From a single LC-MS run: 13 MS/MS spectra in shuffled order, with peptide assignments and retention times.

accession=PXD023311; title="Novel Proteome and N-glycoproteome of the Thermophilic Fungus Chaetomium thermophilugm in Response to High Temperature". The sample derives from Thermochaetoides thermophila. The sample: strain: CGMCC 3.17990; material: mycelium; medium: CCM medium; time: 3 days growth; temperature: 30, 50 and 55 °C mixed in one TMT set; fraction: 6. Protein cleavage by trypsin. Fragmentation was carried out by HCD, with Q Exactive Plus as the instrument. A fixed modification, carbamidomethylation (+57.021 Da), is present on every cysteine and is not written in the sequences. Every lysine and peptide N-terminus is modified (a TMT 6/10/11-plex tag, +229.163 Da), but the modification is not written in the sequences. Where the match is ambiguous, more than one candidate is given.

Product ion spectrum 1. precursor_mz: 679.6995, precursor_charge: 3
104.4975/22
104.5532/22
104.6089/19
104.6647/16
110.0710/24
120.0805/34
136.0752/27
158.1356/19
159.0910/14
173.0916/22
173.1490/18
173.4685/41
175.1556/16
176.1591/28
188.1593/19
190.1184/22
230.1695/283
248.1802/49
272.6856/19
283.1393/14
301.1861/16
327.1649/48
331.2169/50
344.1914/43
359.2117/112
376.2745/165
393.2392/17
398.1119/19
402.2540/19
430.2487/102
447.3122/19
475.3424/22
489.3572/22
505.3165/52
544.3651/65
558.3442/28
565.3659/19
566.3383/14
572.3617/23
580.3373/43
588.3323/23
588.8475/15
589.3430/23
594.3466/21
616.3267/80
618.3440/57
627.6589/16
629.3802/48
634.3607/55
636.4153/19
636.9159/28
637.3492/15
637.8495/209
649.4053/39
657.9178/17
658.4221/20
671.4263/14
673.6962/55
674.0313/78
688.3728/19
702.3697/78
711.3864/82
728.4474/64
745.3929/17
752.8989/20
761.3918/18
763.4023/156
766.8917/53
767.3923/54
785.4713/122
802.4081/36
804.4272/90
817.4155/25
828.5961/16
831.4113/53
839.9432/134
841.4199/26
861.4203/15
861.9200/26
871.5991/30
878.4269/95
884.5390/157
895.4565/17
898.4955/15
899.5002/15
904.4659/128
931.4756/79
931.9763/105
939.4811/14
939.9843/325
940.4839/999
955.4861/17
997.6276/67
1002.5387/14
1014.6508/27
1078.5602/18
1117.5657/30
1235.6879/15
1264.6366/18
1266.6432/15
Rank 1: EAWWKDEEEK (99%)
Explained peaks:
- 159.0910: imm W
- 230.1695: cleaved tag
- 331.2169: a1
- 359.2117: b1
- 376.2745: y1
- 402.2540: a2
- 430.2487: b2
- 505.3165: y2
- 580.3373: b5++
- 588.3323: a3
- 616.3267: b3
- 618.3440: y6++
- 634.3607: y3
- 637.8495: b6++
- 673.6962: precursor-H2O+++
- 674.0313: precursor-H2O+++ M+1
- 702.3697: b7++
- 711.3864: y7++
- 745.3929: y4-H2O
- 763.4023: y4
- 766.8917: b8++
- 767.3923: b8++ M+1
- 802.4081: b4
- 804.4272: y8++
- 831.4113: b9++
- 839.9432: y9++
- 878.4269: y5
- 1235.6879: y6
Recorded at 21.9 min

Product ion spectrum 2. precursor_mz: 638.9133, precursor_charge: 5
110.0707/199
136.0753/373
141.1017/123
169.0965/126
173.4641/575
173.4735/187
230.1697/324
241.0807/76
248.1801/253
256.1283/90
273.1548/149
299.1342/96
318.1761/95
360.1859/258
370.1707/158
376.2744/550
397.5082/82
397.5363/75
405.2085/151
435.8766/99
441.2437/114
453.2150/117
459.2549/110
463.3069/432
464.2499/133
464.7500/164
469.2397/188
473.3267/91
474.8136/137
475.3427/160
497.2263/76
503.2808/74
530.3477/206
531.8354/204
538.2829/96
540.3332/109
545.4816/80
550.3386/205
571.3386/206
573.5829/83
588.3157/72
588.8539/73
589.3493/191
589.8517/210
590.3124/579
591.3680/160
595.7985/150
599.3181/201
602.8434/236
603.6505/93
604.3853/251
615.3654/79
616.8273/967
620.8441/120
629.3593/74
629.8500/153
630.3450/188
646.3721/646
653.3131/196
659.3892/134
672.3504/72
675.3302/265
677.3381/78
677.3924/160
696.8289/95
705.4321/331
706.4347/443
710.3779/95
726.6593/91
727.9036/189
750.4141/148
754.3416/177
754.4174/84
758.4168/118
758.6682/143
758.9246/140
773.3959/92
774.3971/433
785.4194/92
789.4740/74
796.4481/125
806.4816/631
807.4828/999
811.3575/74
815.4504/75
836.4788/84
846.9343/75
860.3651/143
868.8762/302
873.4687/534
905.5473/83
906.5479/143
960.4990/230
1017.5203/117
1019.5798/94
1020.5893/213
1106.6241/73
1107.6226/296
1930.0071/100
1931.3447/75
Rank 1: GPGVHHNFDDSDNDYNDNKQSK (99%)
Explained peaks:
- 110.0707: imm H
- 136.0753: imm Y
- 230.1697: cleaved tag
- 376.2744: y1
- 397.5363: b9+++
- 435.8766: b10+++
- 463.3069: y2
- 464.7500: b7++
- 474.8136: y4++
- 531.8354: y5++
- 538.2829: b8++
- 540.3332: b4
- 589.3493: y6++
- 589.8517: y6++ M+1
- 591.3680: y3
- 595.7985: b9++
- 646.3721: y7++
- 653.3131: b10++
- 677.3924: b5
- 696.8289: b11++
- 727.9036: y8++
- 754.3416: b12++
- 785.4194: y9++
- 796.4481: b6-H2O
- 811.3575: b13++
- 860.3651: b14-NH3++
- 868.8762: b14++
Recorded at 10.6 min

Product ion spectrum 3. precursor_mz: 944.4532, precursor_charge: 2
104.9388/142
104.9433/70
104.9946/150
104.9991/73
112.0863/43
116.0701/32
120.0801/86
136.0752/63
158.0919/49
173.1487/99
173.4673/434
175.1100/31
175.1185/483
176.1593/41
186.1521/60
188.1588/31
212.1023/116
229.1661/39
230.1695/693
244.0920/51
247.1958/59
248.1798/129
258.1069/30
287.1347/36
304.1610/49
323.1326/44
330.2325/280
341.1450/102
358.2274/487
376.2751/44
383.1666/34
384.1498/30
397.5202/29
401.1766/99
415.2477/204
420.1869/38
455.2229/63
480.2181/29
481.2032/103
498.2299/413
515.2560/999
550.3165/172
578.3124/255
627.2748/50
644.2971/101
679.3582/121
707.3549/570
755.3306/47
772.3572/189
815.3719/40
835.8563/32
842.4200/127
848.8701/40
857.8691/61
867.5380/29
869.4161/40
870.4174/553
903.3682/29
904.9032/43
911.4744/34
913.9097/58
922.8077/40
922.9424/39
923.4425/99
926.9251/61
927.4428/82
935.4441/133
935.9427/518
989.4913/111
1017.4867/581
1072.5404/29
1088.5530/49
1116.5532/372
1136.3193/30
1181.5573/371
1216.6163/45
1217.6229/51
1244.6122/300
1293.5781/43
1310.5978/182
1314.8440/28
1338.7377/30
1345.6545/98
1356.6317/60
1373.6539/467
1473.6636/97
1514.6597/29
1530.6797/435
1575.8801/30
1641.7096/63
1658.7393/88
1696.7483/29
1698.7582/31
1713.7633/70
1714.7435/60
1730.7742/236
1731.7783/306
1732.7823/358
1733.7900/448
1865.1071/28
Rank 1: QGYEYFVQEPNER (99%)
Explained peaks:
- 112.0863: imm R-NH3
- 120.0801: imm F
- 136.0752: imm Y
- 158.0919: y1-NH3
- 175.1185: y1
- 212.1023: int PN
- 230.1695: cleaved tag
- 244.0920: int NE
- 258.1069: int QE
- 287.1347: y2-NH3
- 304.1610: y2
- 323.1326: int EPN-H2O
- 330.2325: a1
- 341.1450: int EPN
- 358.2274: b1
- 401.1766: y3-NH3
- 415.2477: b2
- 498.2299: y4-NH3
- 515.2560: y4
- 550.3165: a3
- 578.3124: b3
- 627.2748: y5-NH3
- 644.2971: y5
- 679.3582: a4
- 707.3549: b4
- 755.3306: y6-NH3
- 772.3572: y6
- 842.4200: a5
- 870.4174: b5
- 935.4441: precursor-H2O++
- 935.9427: precursor-NH3++
- 989.4913: a6
- 1017.4867: b6
- 1088.5530: a7
- 1116.5532: b7
- 1181.5573: y9
- 1216.6163: a8
- 1217.6229: a8 M+1
- 1244.6122: b8
- 1293.5781: y10-NH3
- 1310.5978: y10
- 1345.6545: a9
- 1356.6317: b9-NH3
- 1373.6539: b9
- 1473.6636: y11
- 1530.6797: y12
Recorded at 21.1 min

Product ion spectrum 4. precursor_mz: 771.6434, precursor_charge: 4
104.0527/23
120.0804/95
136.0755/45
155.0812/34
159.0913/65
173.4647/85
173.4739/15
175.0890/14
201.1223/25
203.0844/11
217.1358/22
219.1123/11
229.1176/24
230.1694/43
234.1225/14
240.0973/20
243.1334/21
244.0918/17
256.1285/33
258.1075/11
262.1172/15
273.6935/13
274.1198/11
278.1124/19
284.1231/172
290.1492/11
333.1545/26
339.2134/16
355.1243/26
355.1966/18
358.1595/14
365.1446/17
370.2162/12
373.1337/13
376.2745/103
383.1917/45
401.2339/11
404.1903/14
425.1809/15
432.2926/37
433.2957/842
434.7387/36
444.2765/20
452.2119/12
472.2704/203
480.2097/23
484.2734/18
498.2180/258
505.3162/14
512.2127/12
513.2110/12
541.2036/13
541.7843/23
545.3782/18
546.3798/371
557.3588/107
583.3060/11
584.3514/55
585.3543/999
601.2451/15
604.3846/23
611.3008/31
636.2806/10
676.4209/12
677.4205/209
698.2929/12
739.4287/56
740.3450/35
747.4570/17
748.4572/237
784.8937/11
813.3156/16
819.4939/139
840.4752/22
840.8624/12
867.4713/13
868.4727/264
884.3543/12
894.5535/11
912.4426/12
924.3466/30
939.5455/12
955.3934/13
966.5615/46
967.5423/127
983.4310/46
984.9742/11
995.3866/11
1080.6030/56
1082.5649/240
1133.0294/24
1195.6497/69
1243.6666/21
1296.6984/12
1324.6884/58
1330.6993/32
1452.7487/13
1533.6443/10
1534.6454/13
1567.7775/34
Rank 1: GGGALPGEVDLEQDWSYNFAAMLGK (99%)
Explained peaks:
- 104.0527: imm M
- 120.0804: imm F
- 136.0755: imm Y
- 155.0812: int PG
- 159.0913: imm W
- 175.0890: int AM-CO
- 201.1223: int EV-CO
- 203.0844: int AM
- 219.1123: int FA
- 229.1176: int EV
- 230.1694: cleaved tag
- 234.1225: int NF-CO
- 240.0973: int EQ-H2O
- 243.1334: int LE
- 244.0918: int QD
- 258.1075: int EQ
- 262.1172: int NF
- 273.6935: y3++
- 274.1198: int WS
- 278.1124: int YN
- 284.1231: int PGE
- 290.1492: int FAA
- 333.1545: int NFA
- 339.2134: y4++
- 355.1243: int EQD-H2O
- 358.1595: int DLE
- 365.1446: int SYN
- 373.1337: int EQD
- 376.2745: y1
- 383.1917: int PGEV
- 401.2339: b3
- 404.1903: int NFAA
- 425.1809: int YNF
- 433.2957: y2
- 444.2765: a4
- 472.2704: b4
- 498.2180: int PGEVD
- 512.2127: int SYNF
- 546.3798: y3
- 557.3588: a5
- 585.3543: b5
- 611.3008: int PGEVDL
- 677.4205: y4
- 739.4287: b7
- 748.4572: y5
- 819.4939: y6
- 840.4752: a8
- 868.4727: b8
- 939.5455: a9
- 966.5615: y7
- 967.5423: b9
- 1080.6030: y8
- 1082.5649: b10
- 1195.6497: b11
- 1243.6666: y9
- 1296.6984: a12
- 1324.6884: b12
- 1330.6993: y10
- 1452.7487: b13
- 1567.7775: b14
Recorded at 36.2 min

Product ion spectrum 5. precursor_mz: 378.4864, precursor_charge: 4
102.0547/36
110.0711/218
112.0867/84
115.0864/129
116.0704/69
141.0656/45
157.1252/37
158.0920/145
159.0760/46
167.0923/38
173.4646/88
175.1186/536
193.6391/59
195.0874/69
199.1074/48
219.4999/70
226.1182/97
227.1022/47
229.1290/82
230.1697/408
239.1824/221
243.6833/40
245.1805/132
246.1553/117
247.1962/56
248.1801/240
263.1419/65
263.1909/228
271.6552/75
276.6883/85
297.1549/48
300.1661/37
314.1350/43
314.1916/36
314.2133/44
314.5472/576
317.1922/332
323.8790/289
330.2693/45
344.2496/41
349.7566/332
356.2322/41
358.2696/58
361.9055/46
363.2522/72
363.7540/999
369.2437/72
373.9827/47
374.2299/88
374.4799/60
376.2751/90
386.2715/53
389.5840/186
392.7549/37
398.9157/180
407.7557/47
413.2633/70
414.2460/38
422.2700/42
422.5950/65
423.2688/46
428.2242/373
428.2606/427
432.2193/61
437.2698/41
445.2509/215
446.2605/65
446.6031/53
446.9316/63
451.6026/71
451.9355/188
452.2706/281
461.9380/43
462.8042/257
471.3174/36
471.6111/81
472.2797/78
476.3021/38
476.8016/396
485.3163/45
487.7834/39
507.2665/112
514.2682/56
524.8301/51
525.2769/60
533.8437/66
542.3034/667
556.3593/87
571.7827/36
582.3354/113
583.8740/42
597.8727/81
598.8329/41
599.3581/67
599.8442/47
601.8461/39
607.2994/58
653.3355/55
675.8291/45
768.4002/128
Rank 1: RKPEPQAAR (99%)
Explained peaks:
- 102.0547: imm E
- 112.0867: imm R-NH3
- 158.0920: y1-NH3
- 175.1186: y1
- 193.6391: b1++
- 199.1074: int PE-CO
- 226.1182: int PQ
- 227.1022: int PE
- 229.1290: y2-NH3
- 230.1697: cleaved tag
- 246.1553: y2
- 263.1419: y5-NH3++
- 271.6552: y5++
- 297.1549: int PQA
- 300.1661: y3-NH3
- 317.1922: y3
- 323.8790: b4+++
- 356.2322: b5+++
- 363.7540: b2-NH3++
- 373.9827: precursor-H2O++++
- 374.2299: precursor-NH3++++
- 374.4799: precursor-NH3++++ M+1
- 386.2715: b1
- 398.9157: b6+++
- 422.5950: b7+++
- 428.2242: y4-NH3
- 445.2509: y4
- 476.8016: b4-NH3++
- 485.3163: b4++
- 525.2769: y5-NH3
- 533.8437: b5++
- 542.3034: y5
- 597.8727: b6++
- 653.3355: y6-H2O
- 768.4002: y7
Recorded at 6.2 min

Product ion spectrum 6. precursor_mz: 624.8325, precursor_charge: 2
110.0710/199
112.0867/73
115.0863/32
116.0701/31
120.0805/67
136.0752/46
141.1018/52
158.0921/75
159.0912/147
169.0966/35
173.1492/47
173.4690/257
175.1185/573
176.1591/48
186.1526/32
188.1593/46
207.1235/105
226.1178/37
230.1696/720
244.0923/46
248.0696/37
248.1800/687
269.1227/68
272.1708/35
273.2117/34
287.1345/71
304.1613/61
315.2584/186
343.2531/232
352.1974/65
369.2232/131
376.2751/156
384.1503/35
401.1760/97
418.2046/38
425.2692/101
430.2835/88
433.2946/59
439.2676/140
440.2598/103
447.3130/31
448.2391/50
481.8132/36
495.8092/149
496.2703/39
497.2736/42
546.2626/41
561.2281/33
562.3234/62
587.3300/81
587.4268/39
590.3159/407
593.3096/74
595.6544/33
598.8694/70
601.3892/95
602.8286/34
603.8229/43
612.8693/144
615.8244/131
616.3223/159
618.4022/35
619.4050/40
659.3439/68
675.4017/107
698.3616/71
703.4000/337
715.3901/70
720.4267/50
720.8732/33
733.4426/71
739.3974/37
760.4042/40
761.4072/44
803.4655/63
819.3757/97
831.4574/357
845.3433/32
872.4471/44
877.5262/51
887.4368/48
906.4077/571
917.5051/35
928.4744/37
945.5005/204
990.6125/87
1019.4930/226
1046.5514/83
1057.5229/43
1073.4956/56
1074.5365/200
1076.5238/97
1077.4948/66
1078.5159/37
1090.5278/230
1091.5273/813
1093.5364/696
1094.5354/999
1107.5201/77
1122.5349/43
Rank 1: LSCLQNER (99%)
Explained peaks:
- 112.0867: imm R-NH3
- 158.0921: y1-NH3
- 175.1185: y1
- 230.1696: cleaved tag
- 287.1345: y2-NH3
- 304.1613: y2
- 315.2584: a1
- 343.2531: b1
- 401.1760: y3-NH3
- 418.2046: y3
- 430.2835: b2
- 546.2626: y4
- 562.3234: a3
- 590.3159: b3
- 615.8244: precursor-H2O++
- 616.3223: precursor-NH3++
- 659.3439: y5
- 675.4017: a4
- 703.4000: b4
- 803.4655: a5
- 819.3757: y6
- 831.4574: b5
- 906.4077: y7
- 917.5051: a6
- 928.4744: b6-NH3
- 945.5005: b6
- 1046.5514: a7
- 1057.5229: b7-NH3
- 1074.5365: b7
Recorded at 15.2 min

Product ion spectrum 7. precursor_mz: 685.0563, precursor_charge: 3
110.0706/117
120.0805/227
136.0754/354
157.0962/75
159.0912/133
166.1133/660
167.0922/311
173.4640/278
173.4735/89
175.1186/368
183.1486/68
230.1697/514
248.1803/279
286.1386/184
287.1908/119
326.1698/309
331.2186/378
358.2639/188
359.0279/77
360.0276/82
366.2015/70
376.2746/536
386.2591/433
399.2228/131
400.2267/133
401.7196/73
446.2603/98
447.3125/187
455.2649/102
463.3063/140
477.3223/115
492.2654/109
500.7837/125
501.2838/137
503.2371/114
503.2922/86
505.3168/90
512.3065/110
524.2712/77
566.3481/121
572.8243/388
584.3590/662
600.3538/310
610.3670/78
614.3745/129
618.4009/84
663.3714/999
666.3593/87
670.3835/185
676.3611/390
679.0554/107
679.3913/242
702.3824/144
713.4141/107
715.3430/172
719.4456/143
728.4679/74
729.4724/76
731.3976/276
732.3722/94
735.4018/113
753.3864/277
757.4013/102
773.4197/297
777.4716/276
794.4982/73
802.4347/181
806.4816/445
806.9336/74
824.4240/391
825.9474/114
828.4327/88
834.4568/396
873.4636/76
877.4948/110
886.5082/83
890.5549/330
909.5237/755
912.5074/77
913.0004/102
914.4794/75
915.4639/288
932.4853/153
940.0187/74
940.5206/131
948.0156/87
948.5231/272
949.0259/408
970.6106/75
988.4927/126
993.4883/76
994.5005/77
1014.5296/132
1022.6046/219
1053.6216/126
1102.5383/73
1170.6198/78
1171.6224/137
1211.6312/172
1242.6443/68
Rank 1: GVPTPLDLVSITQGDRR (99%)
Explained peaks:
- 166.1133: y2++
- 175.1186: y1
- 230.1697: cleaved tag
- 287.1908: b1
- 326.1698: int PLD
- 331.2186: y2
- 358.2639: a2
- 386.2591: b2
- 524.2712: int PTPLD
- 566.3481: b4-H2O
- 572.8243: y10++
- 584.3590: b4
- 679.0554: precursor-H2O+++
- 679.3913: precursor-H2O+++ M+1
- 715.3430: y6-NH3
- 732.3722: y6
- 735.4018: y13++
- 794.4982: b6
- 825.9474: y15-NH3++
- 828.4327: y7-NH3
- 834.4568: y15++
- 909.5237: b7
- 914.4794: y8-H2O
- 915.4639: y8-NH3
- 932.4853: y8
- 940.0187: b16++
- 940.5206: b16++ M+1
- 1014.5296: y9-NH3
- 1022.6046: b8
- 1242.6443: y11-NH3
Recorded at 29.0 min

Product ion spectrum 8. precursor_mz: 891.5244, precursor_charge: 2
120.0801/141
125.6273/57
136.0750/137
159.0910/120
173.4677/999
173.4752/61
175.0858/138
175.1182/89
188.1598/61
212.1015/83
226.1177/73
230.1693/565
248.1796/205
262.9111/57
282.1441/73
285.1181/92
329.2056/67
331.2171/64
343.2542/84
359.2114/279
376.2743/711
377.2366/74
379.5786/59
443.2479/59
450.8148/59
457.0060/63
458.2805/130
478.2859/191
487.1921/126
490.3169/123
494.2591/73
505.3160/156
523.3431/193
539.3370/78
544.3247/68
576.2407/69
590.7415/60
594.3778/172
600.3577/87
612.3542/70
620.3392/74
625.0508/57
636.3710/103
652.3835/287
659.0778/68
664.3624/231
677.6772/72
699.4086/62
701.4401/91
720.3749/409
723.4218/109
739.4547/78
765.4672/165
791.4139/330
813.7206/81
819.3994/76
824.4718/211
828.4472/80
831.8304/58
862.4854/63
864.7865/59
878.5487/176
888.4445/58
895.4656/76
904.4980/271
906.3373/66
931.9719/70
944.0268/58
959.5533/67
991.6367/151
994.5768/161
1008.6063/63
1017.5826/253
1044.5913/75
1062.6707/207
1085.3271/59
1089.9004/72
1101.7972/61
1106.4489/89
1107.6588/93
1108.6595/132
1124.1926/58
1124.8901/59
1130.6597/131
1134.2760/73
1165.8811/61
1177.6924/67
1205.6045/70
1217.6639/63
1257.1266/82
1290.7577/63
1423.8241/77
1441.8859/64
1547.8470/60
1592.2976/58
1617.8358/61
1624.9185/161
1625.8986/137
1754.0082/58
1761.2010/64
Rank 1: EVFDAILLFEK (99%)
Explained peaks:
- 120.0801: imm F
- 230.1693: cleaved tag
- 331.2171: a1
- 359.2114: b1
- 376.2743: y1
- 458.2805: b2
- 505.3160: y2
- 652.3835: y3
- 720.3749: b4
- 765.4672: y4
- 791.4139: b5
- 878.5487: y5
- 904.4980: b6
- 991.6367: y6
- 1017.5826: b7
- 1062.6707: y7
- 1130.6597: b8
- 1177.6924: y8
- 1423.8241: y10
Recorded at 36.4 min

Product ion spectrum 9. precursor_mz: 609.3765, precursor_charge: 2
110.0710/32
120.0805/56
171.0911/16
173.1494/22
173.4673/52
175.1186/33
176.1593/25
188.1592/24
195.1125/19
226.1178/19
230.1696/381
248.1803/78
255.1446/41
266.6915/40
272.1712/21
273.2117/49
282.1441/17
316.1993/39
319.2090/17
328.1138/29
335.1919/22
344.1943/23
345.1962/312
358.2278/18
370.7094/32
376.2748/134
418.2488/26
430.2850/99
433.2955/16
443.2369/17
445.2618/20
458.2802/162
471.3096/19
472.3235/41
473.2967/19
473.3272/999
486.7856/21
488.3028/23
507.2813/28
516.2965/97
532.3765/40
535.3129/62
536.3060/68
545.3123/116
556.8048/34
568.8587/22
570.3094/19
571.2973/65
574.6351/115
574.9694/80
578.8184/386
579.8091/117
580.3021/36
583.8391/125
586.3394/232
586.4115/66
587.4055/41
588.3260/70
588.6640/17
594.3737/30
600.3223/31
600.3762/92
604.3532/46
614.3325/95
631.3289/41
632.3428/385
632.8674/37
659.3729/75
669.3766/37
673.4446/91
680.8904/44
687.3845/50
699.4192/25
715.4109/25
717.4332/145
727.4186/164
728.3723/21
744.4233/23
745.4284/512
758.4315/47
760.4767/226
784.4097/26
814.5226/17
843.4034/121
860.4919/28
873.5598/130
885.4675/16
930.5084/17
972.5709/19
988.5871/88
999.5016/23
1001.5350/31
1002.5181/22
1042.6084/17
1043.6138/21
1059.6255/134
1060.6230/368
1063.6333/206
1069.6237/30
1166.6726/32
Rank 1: DISSIPK (99%)
Explained peaks:
- 230.1696: cleaved tag
- 345.1962: b1
- 376.2748: y1
- 430.2850: a2
- 458.2802: b2
- 473.3272: y2
- 545.3123: b3
- 586.4115: y3
- 600.3762: precursor-H2O++
- 604.3532: a4
- 614.3325: b4-H2O
- 632.3428: b4
- 673.4446: y4
- 717.4332: a5
- 727.4186: b5-H2O
- 745.4284: b5
- 760.4767: y5
- 873.5598: y6
Recorded at 17.7 min

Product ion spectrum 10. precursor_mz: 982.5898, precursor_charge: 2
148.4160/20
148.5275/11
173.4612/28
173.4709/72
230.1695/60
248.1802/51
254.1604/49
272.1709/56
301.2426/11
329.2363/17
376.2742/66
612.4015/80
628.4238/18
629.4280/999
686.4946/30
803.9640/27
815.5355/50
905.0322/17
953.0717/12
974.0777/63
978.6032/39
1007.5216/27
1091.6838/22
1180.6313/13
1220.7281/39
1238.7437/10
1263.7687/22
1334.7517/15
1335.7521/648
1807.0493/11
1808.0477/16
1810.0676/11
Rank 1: VKEYIEDPRK (99%)
Explained peaks:
- 230.1695: cleaved tag
- 254.1604: int PR
- 301.2426: a1
- 329.2363: b1
- 376.2742: y1
- 612.4015: y3-NH3
- 629.4280: y3
- 686.4946: b2
- 815.5355: b3
- 974.0777: precursor-NH3++
- 978.6032: b4
- 1091.6838: b5
- 1220.7281: b6
- 1335.7521: b7
Recorded at 16.3 min

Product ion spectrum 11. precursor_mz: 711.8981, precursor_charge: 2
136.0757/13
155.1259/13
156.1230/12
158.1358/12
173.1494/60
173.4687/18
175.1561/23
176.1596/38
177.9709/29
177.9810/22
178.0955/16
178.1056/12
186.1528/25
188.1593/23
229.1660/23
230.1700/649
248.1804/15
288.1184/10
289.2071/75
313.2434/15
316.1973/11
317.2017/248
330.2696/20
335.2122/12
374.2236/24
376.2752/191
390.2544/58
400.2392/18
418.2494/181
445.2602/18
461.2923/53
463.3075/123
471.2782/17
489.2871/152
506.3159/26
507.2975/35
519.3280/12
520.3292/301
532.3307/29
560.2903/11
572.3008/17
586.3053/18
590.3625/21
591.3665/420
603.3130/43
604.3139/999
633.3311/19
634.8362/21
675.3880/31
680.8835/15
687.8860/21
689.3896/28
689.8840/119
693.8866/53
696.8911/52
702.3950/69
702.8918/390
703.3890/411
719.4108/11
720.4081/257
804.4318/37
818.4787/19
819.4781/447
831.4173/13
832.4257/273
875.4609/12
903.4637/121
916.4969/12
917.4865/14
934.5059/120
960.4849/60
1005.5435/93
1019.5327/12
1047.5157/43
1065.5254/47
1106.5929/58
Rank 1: STADVEAGSK (90%)
Explained peaks:
- 230.1700: cleaved tag
- 288.1184: int TAD
- 289.2071: a1
- 317.2017: b1
- 376.2752: y1
- 390.2544: a2
- 400.2392: b2-H2O
- 418.2494: b2
- 461.2923: a3
- 463.3075: y2
- 471.2782: b3-H2O
- 489.2871: b3
- 520.3292: y3
- 586.3053: b4-H2O
- 591.3665: y4
- 604.3139: b4
- 675.3880: a5
- 702.3950: y5-H2O
- 702.8918: precursor-H2O++
- 703.3890: b5
- 720.4081: y5
- 804.4318: a6
- 819.4781: y6
- 832.4257: b6
- 903.4637: b7
- 916.4969: y7-H2O
- 917.4865: y7-NH3
- 934.5059: y7
- 960.4849: b8
- 1005.5435: y8
- 1047.5157: b9
- 1106.5929: y9
Recorded at 10.9 min

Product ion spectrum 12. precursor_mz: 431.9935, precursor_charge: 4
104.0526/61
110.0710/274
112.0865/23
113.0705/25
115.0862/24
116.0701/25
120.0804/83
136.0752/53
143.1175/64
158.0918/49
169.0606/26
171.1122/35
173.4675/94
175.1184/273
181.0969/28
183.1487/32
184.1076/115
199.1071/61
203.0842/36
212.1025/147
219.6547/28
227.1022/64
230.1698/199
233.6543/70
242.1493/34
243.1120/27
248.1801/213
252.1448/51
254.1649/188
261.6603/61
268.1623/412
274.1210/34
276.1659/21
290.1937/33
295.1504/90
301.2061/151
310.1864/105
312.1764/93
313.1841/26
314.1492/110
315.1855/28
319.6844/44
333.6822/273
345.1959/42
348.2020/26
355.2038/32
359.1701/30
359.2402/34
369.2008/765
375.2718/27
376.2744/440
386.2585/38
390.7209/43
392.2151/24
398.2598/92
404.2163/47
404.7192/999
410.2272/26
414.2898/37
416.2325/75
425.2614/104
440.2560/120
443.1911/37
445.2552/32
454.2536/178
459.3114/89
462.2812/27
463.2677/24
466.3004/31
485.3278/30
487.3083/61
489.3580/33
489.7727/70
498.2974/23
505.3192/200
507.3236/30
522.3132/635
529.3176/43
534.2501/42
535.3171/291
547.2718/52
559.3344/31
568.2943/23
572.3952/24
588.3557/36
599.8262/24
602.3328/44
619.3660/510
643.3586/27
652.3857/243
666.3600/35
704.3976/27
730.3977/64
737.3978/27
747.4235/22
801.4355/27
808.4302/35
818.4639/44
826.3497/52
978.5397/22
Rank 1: APHMAAVAQPPIHR (99%)
Explained peaks:
- 104.0526: imm M
- 110.0710: imm H
- 112.0865: imm R-NH3
- 143.1175: int AV-CO
- 158.0918: y1-NH3
- 171.1122: int AV
- 175.1184: y1
- 203.0842: int MA
- 230.1698: cleaved tag
- 242.1493: int AAV
- 261.6603: y4++
- 268.1623: b3++
- 274.1210: int MAA
- 295.1504: y2-NH3
- 301.2061: b1
- 310.1864: y5++
- 312.1764: y2
- 313.1841: int AAVA
- 333.6822: b4++
- 348.2020: int PIH
- 369.2008: b5++
- 398.2598: b2
- 404.7192: b6++
- 425.2614: y3
- 445.2552: int PPIH
- 454.2536: b7++
- 489.7727: b8++
- 507.3236: a3
- 522.3132: y4
- 535.3171: b3
- 602.3328: b10++
- 619.3660: y5
- 666.3600: b4
- 730.3977: y6-NH3
- 737.3978: b5
- 747.4235: y6
- 801.4355: y7-NH3
- 808.4302: b6
- 818.4639: y7
- 978.5397: b8
Recorded at 11.9 min

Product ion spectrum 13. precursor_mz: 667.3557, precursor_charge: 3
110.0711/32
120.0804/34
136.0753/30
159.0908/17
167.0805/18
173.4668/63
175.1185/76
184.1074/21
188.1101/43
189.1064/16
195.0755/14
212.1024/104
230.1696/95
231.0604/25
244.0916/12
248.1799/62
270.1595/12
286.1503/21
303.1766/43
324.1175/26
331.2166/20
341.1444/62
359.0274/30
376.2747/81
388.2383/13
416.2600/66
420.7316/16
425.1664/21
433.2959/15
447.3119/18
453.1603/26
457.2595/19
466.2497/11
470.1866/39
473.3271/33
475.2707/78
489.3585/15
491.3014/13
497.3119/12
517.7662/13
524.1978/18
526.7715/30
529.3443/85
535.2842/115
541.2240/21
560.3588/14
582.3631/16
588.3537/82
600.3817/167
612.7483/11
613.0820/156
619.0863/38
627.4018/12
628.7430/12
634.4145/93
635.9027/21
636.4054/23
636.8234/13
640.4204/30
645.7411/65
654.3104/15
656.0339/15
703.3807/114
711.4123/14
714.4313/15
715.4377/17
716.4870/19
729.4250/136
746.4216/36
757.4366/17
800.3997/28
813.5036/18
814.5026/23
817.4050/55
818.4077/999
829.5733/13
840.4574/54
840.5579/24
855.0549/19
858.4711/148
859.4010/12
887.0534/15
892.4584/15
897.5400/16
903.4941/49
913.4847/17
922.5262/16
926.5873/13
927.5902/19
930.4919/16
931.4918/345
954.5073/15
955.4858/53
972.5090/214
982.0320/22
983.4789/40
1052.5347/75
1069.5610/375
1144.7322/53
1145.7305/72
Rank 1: TGSLDDLPNEEALLQR (99%)
Explained peaks:
- 175.1185: y1
- 184.1074: int PN-CO
- 212.1024: int PN
- 230.1696: cleaved tag
- 231.0604: int DD
- 244.0916: int NE
- 286.1503: y2-NH3
- 303.1766: y2
- 331.2166: b1
- 341.1444: int PNE
- 388.2383: b2
- 416.2600: y3
- 420.7316: y7-H2O++
- 457.2595: b3-H2O
- 470.1866: int PNEE
- 475.2707: b3
- 526.7715: y9-NH3++
- 529.3443: y4
- 535.2842: y9++
- 541.2240: int PNEEA
- 560.3588: a4
- 588.3537: b4
- 600.3817: y5
- 654.3104: int PNEEAL
- 703.3807: b5
- 711.4123: y6-H2O
- 729.4250: y6
- 800.3997: b6-H2O
- 818.4077: b6
- 840.4574: y7-H2O
- 858.4711: y7
- 903.4941: a7
- 913.4847: b7-H2O
- 931.4918: b7
- 955.4858: y8-NH3
- 972.5090: y8
- 1052.5347: y9-NH3
- 1069.5610: y9
Recorded at 26.1 min